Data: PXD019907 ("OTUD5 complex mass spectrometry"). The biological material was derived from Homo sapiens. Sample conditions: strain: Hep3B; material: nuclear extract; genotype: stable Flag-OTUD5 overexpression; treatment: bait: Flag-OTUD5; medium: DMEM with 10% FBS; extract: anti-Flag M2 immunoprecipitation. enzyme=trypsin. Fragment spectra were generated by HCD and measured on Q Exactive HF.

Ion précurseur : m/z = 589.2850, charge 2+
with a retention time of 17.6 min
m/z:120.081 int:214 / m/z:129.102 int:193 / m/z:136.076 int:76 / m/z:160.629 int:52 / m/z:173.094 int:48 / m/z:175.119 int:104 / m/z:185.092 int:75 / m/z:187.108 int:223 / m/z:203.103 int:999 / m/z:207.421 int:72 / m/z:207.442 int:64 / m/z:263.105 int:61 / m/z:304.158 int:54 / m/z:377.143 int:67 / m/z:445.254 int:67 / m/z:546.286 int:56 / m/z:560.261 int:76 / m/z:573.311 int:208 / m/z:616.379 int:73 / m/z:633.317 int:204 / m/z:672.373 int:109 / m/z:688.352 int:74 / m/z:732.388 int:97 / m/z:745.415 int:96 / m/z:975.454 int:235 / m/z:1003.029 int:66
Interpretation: FDNEVQAGAAR 0.99
Modifications: none
Chemical formula: C49H76N16O18
Mass error: +2.6 ppm
Bonds covered: 6 of 10
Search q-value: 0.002
Protein's organism: Homo sapiens
Stretches of unproven order: F1-D2, A7-A10
Labelled peaks:
m/z 120.081: imm F
m/z 175.119: y1
m/z 263.105: b2
m/z 377.143: b3
m/z 445.254: y5
m/z 573.311: y6
m/z 672.373: y7